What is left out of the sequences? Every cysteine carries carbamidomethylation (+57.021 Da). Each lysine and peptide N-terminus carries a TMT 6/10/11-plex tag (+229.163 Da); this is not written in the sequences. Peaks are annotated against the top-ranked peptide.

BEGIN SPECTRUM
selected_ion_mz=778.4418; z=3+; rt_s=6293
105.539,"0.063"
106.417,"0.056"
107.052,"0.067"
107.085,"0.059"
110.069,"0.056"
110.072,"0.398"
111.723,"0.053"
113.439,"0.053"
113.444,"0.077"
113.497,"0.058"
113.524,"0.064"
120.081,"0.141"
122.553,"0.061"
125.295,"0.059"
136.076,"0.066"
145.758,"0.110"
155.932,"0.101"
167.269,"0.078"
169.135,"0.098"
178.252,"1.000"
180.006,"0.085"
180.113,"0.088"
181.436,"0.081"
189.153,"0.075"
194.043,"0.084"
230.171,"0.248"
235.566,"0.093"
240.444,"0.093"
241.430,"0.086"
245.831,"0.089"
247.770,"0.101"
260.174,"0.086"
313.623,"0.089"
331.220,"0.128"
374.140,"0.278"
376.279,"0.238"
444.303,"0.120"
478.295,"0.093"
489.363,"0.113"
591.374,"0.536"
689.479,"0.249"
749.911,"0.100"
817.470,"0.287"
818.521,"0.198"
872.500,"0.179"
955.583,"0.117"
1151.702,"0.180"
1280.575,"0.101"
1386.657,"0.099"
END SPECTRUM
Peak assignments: 376.279 is y1 +K | 489.363 is y2 +L | 689.479 is y4 +SI | 818.521 is y5 +E | 955.583 is y6 +H | 478.295 is y6++ | 1151.702 is y8 +PV | 331.220 is b1 +T | 444.303 is b2 +L | 591.374 is b3 +F | 817.470 is b5 +PE | 374.140 is internal-PEM(+15.99) | 110.072 is Imm-H | 120.081 is Imm-F | 230.171 is whole tag
Likeliest peptide: TLFPEM(+15.99)FAPVHESILK 98%
Mods: oxidation on M6; Elemental formula: C104[13C]8H175N21[15N]2O28S; Precursor mass error: +5.5 ppm; Explained intensity: 47%; Backbone bonds with an ion: 10 of 15; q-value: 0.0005; Protein: tRNA (guanine-N(1)-)-methyltransferase (trmD, Q24UA9); Residues: 7-22; Species: Desulfitobacterium hafniense; Termini: one end was not made by the enzyme

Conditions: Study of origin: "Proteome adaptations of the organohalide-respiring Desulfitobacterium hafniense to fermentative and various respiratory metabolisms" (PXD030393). Taxon: Desulfitobacterium hafniense DCB-2. Sample conditions: strain: DCB-2; material: cells; extract: OFF-Gel peptide fraction; fraction: 05. The proteins underwent trypsin digestion. Spectra were recorded on Orbitrap Fusion Lumos using HCD fragmentation.